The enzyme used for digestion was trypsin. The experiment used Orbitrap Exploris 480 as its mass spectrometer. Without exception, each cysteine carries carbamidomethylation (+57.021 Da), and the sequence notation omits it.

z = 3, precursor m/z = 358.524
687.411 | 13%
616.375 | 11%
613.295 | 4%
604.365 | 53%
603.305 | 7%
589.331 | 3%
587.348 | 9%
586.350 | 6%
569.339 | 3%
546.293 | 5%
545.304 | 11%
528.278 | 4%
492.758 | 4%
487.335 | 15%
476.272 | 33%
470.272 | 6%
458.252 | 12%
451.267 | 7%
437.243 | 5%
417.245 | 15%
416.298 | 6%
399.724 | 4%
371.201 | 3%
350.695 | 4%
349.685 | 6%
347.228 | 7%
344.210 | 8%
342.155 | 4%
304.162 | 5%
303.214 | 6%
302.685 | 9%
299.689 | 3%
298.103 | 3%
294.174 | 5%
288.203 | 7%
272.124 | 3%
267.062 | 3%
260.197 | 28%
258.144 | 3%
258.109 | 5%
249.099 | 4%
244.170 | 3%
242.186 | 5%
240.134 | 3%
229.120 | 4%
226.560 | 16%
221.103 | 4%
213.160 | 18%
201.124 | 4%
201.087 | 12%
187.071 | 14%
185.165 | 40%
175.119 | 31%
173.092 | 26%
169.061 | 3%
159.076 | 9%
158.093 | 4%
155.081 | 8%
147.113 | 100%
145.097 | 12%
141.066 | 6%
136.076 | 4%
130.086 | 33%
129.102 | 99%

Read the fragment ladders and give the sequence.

The precursor has m/z 358.524 and charge 3+, which gives a neutral mass of 1072.550 Da.

y ladder, read from the C-terminal end, beginning with water plus a proton (19.018):
y1 175.119: +156.101 = R
y2 303.214: +128.095 = K
y3 416.298: +113.084 = L/I
y4 487.335: +71.037 = A
y5 616.375: +129.040 = E
y6 687.411: +71.036 = A
Subtracting the last y ion from MH+: 386.15 = residues left unassigned

b ladder, read from the N-terminal end, beginning with a proton (1.007):
b2 201.087: +200.080 = possibly A + E
b3 258.109: +57.022 = G

The complement of y 687.411 lies 129.04 from b 258.109: E

Result: (200.080 Da)GEAEALKR, incomplete where a mass is shown. L = Leu or Ile.

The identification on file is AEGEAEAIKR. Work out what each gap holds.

Gap 200.080 -> AE (200.080)
Calculated mass 1072.551 Da; observed 1072.550 Da.

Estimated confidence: confident
Peak annotations:
158.093 → y1-NH3
173.092 → a2
175.119 → y1
201.087 → b2
244.170 → y4^2+
258.109 → b3
299.689 → y5-H2O^2+
303.214 → y2
344.210 → y6^2+
399.724 → y7-H2O^2+
416.298 → y3
437.243 → y8^2+
487.335 → y4
492.758 → y9-H2O^2+
616.375 → y5
687.411 → y6